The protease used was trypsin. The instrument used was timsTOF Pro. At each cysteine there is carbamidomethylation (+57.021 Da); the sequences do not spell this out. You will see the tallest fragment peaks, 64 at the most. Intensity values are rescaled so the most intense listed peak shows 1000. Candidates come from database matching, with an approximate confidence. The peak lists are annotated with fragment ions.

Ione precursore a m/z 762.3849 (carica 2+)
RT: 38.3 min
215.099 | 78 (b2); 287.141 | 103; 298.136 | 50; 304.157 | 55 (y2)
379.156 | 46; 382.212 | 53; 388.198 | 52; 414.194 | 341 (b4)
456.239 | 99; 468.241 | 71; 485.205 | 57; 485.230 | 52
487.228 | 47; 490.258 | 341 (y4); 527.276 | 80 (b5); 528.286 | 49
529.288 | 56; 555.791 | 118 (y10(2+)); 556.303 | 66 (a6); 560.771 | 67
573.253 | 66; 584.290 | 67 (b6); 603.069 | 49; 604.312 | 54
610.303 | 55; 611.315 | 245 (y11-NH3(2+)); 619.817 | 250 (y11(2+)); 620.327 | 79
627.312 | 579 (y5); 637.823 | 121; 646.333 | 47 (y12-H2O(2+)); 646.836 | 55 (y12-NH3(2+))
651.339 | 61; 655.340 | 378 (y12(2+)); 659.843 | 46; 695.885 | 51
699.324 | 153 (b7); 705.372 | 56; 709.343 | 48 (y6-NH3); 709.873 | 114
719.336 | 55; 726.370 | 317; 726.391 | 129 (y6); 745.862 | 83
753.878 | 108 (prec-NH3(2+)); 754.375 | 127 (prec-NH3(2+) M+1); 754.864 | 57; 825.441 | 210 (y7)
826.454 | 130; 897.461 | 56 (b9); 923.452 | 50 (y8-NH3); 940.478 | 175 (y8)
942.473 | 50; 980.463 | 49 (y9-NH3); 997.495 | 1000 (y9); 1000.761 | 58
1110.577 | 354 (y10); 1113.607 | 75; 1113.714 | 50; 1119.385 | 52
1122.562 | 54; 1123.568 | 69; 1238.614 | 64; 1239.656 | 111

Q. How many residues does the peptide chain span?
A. The peptide is 14 residues long.

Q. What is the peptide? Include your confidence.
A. DVAQLGDVVHSVER, probability 0.99

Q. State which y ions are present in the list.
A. y2, y4, y5, y6, y7, y8, y9, y10, y11 and y12.

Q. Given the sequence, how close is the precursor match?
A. Taking 762.3943 as the calculated m/z, the error equals -12.3 ppm.

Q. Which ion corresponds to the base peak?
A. mz=997.495; ion=y9; description=the last 9 residues (GDVVHSVER), charge 1+

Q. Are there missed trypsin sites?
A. No, none.